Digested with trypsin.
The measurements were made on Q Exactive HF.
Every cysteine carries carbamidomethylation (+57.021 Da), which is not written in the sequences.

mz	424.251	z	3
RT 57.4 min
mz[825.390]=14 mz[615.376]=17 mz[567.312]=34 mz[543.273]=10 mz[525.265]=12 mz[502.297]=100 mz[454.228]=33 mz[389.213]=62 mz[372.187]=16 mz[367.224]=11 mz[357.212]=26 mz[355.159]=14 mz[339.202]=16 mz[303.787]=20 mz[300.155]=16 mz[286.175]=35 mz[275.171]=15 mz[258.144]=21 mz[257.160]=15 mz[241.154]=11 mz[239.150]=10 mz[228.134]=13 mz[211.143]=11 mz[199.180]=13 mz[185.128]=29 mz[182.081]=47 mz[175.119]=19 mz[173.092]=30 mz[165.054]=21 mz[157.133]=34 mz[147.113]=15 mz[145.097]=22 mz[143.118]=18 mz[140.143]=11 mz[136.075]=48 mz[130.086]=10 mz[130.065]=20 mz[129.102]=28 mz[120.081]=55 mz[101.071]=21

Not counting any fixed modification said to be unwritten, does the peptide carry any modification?
No, nothing to report.

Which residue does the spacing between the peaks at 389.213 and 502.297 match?
Spacing 113.084 -> leucine or isoleucine (L/I), residue mass 113.084.

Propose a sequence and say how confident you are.
TAIAIDAIINQK
Match probability: 99%

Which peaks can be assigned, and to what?
imm(Q) 101.071, y1-H2O 129.102, y1-NH3 130.086, a2 145.097, y1 147.113, internal-AI-CO 157.133, b2 173.092, internal-AI 185.128, internal-IN 228.134, y2-H2O 257.160, y2-NH3 258.144, y2 275.171, b3 286.175, internal-AID 300.155, b4-H2O 339.202, b4 357.212, y3-NH3 372.187, y3 389.213, y4 502.297, b6-H2O 567.312, y5 615.376

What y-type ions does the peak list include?
y1, y2, y3, y4 and y5.

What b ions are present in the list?
b2, b3 and b4.